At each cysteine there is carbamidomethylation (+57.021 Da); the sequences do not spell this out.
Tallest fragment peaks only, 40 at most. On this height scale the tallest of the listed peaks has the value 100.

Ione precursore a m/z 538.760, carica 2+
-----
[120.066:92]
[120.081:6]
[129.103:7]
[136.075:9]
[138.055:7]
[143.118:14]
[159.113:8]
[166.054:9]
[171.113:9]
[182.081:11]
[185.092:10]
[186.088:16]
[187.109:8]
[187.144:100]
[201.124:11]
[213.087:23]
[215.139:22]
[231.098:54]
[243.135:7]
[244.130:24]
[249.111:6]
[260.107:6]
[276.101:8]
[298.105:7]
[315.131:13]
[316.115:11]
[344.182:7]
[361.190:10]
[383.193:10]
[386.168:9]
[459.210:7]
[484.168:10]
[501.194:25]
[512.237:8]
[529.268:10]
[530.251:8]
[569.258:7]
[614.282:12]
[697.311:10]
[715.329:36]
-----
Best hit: EQAEKELET
Probability: 40%
Measured neutral mass: 1075.505 Da
What each peak is: {"y1": 120.066, "y2-H2O": 231.098, "y2": 249.111, "y3-H2O": 344.182, "precursor-NH3 2+": 530.251, "b5-NH3": 569.258, "b6-H2O": 697.311, "b6": 715.329}

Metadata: The analysed material came from Danio rerio. Sample conditions: material: gut; genotype: wild type. The protease here was trypsin. Precursors were fragmented using HCD; instrument: Orbitrap Exploris 480.